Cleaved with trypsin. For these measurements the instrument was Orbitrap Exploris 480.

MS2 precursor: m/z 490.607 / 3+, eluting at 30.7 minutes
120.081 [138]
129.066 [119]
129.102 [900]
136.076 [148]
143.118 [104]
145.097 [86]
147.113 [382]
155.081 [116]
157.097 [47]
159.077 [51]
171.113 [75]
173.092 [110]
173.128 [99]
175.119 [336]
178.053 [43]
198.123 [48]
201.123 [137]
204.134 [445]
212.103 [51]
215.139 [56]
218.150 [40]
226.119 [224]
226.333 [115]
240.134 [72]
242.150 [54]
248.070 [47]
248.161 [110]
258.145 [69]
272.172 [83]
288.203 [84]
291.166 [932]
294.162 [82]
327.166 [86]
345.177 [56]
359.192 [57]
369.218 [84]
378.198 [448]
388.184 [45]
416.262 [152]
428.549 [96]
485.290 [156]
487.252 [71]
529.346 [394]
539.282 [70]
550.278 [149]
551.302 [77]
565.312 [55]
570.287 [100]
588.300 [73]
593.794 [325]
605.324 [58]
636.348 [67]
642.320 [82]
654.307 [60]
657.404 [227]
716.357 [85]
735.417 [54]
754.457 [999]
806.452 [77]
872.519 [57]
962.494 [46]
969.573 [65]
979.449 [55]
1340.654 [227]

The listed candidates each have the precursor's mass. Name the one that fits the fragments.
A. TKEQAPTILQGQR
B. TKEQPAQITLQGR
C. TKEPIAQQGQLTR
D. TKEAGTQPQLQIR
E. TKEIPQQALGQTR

Best fit: D
b and y ions matched in the spectrum: 3 for A, 3 for B, 2 for C, 10 for D and 2 for E.

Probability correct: 0.99
Interpreted peaks: 175.119 y1+, 288.203 y2+, 416.262 y3+, 529.346 y4+, 657.404 y5+, 754.457 y6+, 359.192 b3+, 487.252 b5+, 588.300 b6+, 716.357 b7+, 369.218 y6-NH3++, 570.287 b6-H2O+, 327.166 int(TQP)